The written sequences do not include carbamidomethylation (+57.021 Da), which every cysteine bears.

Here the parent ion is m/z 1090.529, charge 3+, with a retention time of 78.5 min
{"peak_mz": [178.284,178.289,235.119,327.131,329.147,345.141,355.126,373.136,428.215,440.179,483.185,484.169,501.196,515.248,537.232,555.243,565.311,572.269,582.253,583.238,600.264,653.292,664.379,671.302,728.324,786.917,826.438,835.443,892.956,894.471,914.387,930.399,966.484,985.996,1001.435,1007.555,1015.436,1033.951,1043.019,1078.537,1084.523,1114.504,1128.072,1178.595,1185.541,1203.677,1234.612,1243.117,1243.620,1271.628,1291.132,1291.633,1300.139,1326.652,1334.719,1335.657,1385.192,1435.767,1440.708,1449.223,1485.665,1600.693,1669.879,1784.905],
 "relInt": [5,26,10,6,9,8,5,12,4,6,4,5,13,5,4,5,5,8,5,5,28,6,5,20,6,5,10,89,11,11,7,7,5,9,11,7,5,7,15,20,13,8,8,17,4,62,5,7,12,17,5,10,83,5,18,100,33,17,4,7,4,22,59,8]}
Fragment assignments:
| m/z | ion |
|---|---|
| 565.311 | y(5) |
| 664.379 | y(6) |
| 894.471 | y(8) |
| 1007.555 | y(9) |
| 1203.677 | y(11) |
| 1334.719 | y(12) |
| 1435.767 | y(13) |
| 786.917 | y(14)^2 |
| 1669.879 | y(15) |
| 835.443 | y(15)^2 |
| 1784.905 | y(16) |
| 892.956 | y(16)^2 |
| 985.996 | y(17)^2 |
| 1043.019 | y(18)^2 |
| 1078.537 | y(19)^2 |
| 1128.072 | y(20)^2 |
| 1178.595 | y(21)^2 |
| 1243.117 | y(22)^2 |
| 1271.628 | y(23)^2 |
| 1300.139 | y(24)^2 |
| 1335.657 | y(25)^2 |
| 1385.192 | y(26)^2 |
| 1449.223 | y(27)^2 |
| 373.136 | b(4) |
| 501.196 | b(5) |
| 600.264 | b(6) |
| 671.302 | b(7) |
| 728.324 | b(8) |
| 914.387 | b(10) |
| 1015.436 | b(11) |
| 1114.504 | b(12) |
| 1185.541 | b(13) |
| 1485.665 | b(15) |
| 1600.693 | b(16) |
| 1033.951 | b(20)^2 |
| 826.438 | y(15)-H2O^2 |
| 1234.612 | y(22)-NH3^2 |
| 1291.132 | y(24)-H2O^2 |
| 1291.633 | y(24)-NH3^2 |
| 1326.652 | y(25)-H2O^2 |
| 1440.708 | y(27)-NH3^2 |
| 355.126 | b(4)-H2O |
| 483.185 | b(5)-H2O |
| 484.169 | b(5)-NH3 |
| 582.253 | b(6)-H2O |
| 583.238 | b(6)-NH3 |
| 653.292 | b(7)-H2O |
| 345.141 | a(4) |
| 572.269 | a(6) |
| 1084.523 | precursor-H2O^3 |
| 235.119 | int. PH |
| 329.147 | int. GE[Methyl]Q |
| 428.215 | int. GE[Methyl]QV |
| 1243.620 | y(22)^2 isotope |
Putative peptide: GDGE[Methyl]QVAGGETVANWDPHTMPVITEVSGFVR
Probability correct: 0.60
Could also be: GD[Methyl]GEQVAGGETVANWDPHTMPVITEVSGFVR (prob. 0.25)
Protein: DNA-directed RNA polymerase subunit beta' (rpoC, P0A8T8)
Position in protein: 1006-1036
Protein's organism: Escherichia coli

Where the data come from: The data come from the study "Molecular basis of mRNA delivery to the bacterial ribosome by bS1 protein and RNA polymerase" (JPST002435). Species: Escherichia coli. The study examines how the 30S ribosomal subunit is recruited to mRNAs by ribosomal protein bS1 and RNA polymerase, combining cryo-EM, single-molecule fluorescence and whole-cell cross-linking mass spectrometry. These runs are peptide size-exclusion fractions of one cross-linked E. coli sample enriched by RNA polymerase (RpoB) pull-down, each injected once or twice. Conditions of this sample: fraction: peptide SEC fraction 7. The enzyme used for digestion was trypsin. Measured on Orbitrap Fusion Lumos (HCD).